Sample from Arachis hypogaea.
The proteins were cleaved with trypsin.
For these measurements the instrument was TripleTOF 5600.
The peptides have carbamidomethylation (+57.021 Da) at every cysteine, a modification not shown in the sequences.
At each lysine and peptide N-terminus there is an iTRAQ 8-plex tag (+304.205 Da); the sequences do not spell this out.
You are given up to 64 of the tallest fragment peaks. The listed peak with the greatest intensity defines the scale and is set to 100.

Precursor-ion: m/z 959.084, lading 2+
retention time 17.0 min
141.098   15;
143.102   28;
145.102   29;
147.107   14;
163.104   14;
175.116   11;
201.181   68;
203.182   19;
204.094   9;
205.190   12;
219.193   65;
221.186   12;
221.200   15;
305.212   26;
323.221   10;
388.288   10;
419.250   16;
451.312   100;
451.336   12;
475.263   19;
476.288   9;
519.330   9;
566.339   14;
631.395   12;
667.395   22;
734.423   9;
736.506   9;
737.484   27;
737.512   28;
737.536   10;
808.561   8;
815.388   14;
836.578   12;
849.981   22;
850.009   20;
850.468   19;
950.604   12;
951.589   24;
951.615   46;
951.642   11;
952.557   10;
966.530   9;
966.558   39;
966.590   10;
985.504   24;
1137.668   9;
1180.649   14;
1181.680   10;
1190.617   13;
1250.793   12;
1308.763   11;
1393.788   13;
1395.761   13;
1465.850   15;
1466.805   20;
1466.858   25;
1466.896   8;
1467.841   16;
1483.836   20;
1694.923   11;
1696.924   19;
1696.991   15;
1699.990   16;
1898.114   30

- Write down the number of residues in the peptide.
  The peptide is 8 residues long.

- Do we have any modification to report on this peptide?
  Negative.

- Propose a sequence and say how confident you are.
  KVDWLTDK 99%

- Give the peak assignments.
  451.312,y1
566.339,y2
667.395,y3
966.558,y5
1180.649,y7
737.512,b1
836.578,b2
951.615,b3
1137.668,b4
1250.793,b5
1466.858,b7
475.263,y5-NH3^2
305.212,tag ion

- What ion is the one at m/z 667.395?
  For m/z 667.395, the assignment is y3: the last 3 residues (TDK), charge 1+.

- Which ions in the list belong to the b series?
  b1, b2, b3, b4, b5 and b7.